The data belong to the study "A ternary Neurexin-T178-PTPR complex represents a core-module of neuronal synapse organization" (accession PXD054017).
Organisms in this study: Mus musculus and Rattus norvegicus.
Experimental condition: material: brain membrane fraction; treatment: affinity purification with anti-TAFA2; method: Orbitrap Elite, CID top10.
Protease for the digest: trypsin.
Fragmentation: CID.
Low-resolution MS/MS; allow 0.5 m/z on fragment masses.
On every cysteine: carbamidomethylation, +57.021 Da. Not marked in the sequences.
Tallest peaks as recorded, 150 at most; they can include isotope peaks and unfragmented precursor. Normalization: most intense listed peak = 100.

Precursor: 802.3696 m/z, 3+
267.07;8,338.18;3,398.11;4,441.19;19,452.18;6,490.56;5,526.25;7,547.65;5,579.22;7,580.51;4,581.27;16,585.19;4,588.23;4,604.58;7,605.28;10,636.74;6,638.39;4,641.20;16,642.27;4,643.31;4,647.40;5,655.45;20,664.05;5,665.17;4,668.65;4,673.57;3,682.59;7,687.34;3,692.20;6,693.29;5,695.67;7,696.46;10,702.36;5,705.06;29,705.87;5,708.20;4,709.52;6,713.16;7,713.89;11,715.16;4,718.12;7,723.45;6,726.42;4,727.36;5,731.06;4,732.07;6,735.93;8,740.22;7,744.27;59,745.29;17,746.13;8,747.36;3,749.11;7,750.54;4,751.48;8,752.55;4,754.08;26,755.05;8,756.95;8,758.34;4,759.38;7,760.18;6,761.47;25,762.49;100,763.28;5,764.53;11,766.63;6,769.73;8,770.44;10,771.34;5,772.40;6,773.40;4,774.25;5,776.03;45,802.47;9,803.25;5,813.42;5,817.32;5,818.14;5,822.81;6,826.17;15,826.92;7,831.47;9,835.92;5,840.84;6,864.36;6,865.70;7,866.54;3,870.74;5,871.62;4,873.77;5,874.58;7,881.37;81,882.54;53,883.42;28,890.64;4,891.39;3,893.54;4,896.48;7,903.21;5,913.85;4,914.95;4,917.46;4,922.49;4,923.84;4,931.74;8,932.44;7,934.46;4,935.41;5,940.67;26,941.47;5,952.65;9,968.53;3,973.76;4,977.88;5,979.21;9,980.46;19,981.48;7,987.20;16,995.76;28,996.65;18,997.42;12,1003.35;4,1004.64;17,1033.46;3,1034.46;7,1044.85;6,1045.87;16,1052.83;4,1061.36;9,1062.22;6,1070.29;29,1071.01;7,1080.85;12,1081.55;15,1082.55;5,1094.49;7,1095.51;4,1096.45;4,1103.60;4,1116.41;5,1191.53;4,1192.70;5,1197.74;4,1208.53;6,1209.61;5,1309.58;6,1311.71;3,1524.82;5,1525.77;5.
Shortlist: {"(fo)-THMQDLKDVTNNVHYENYR": "fairly confident, 85%"}
Modifications: formylation on the N-terminus
Calculated mass: 2404.0866 Da
Mass error: +0.2 ppm
Share of listed intensity explained: 40%
Bond coverage: 15 of 18
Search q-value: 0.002
Observed mass: 2404.087 Da
Assignments: 267.07 = b2; 338.18 = y2; 398.11 = b3; 441.19 = y6++; 452.18 = y3; 526.25 = b4; 581.27 = y4; 641.20 = b5; 642.27 = b5 isotope; 655.45 = y10++; 705.06 = y11++; 744.27 = y5; 745.29 = y5 isotope; 762.49 = y12++; 831.47 = b14++; 881.37 = y6; 882.54 = y6 isotope; 940.67 = y15++; 980.46 = y7; 981.48 = y7 isotope; 1004.64 = y16++; 1070.29 = y17++; 1094.49 = y8; 1095.51 = y8 isotope; 1208.53 = y9; 1209.61 = y9 isotope; 1309.58 = y10